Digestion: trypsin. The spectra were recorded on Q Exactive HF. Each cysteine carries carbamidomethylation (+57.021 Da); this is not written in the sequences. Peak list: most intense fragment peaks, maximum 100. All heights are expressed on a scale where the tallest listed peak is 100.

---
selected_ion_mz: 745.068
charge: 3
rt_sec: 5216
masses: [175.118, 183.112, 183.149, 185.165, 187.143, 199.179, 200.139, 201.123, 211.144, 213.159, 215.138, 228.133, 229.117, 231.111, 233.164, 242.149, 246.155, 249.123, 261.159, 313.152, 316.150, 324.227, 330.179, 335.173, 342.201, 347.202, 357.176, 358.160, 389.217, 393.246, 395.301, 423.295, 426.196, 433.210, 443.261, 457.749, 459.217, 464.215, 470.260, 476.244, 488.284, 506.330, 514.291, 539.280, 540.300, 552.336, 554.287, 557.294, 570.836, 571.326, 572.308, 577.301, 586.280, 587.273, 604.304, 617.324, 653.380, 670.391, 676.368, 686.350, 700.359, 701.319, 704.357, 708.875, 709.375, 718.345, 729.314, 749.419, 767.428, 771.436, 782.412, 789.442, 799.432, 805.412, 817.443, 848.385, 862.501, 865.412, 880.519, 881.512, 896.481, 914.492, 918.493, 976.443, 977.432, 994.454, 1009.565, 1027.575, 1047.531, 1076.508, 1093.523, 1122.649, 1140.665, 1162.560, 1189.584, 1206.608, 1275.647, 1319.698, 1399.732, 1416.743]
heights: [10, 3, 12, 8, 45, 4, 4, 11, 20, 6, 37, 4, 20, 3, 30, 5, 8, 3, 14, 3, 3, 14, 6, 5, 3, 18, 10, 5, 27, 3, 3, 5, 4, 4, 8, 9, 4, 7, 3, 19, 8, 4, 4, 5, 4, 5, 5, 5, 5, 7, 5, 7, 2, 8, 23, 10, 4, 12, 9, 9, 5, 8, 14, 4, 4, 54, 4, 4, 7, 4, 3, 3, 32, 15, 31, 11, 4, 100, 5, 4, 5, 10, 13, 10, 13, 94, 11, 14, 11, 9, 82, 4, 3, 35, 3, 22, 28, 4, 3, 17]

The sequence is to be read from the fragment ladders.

The precursor appears at m/z 745.068 with charge 3+; its neutral mass is 2232.182 Da.

y ladder as read from the C-terminus, with water plus a proton (19.018) as the base:
y1 175.118: +156.100 = R
y2 246.155: +71.037 = A
y3 347.202: +101.047 = T
y4 476.244: +129.042 = E
y5 604.304: +128.060 = Q
y6 718.345: +114.041 = N
y7 865.412: +147.067 = F
y8 994.454: +129.042 = E
y9 1093.523: +99.069 = V
y10 1206.608: +113.085 = L/I
y11 1319.698: +113.090 = L/I
y12 1416.743: +97.045 = P
Interval from the last y ion to the full peptide (MH+): 816.45 = a gap, not read here

The b series is read from the N-terminus and starts from a proton (1.007):
b2 261.159: +260.152 = a gap that could be F + L/I
b3 389.217: +128.058 = Q
b4 488.284: +99.067 = V
b5 617.324: +129.040 = E
b6 704.357: +87.033 = S
b7 817.443: +113.086 = L/I
b8 914.492: +97.049 = P
b9 1027.575: +113.083 = L/I
b10 1140.665: +113.090 = L/I

Putting the steps together: (260.152 Da)QVESLPLLVEFNQETAR. This is not a full sequence. L is written for L/I.

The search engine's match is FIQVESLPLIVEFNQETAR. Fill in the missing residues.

FI accounts for the 260.152 gap (calc. 260.152).
Calculated mass 2232.179 Da; observed 2232.182 Da.

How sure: 0.99
Fragment matches:
175.118: y1
183.112: internal-SL-H2O
183.149: internal-LP-CO
185.165: internal-IV-CO
200.139: internal-QV-CO
201.123: internal-SL
211.144: internal-LP
213.159: internal-IV
228.133: internal-QV
229.117: internal-VE
233.164: a2
242.149: internal-IQ
246.155: y2
261.159: b2
316.150: internal-VES
324.227: internal-LPL
330.179: y3-NH3
342.201: internal-IVE
347.202: y3
357.176: internal-QVE
389.217: b3
423.295: internal-PLIV
433.210: y7(2+)
459.217: y4-NH3
470.260: internal-IQVE
476.244: y4
488.284: b4
552.336: internal-PLIVE
587.273: y5-NH3
604.304: y5
617.324: b5
676.368: a6
686.350: b6-H2O
700.359: y12-NH3(2+)
701.319: y6-NH3
704.357: b6
708.875: y12(2+)
709.375: y12(2+) iso1
718.345: y6
789.442: a7
799.432: b7-H2O
817.443: b7
848.385: y7-NH3
865.412: y7
896.481: b8-H2O
914.492: b8
976.443: y8-H2O
977.432: y8-NH3
994.454: y8
1009.565: b9-H2O
1027.575: b9
1093.523: y9
1122.649: b10-H2O
1140.665: b10
1189.584: y10-NH3
1206.608: y10
1319.698: y11
1416.743: y12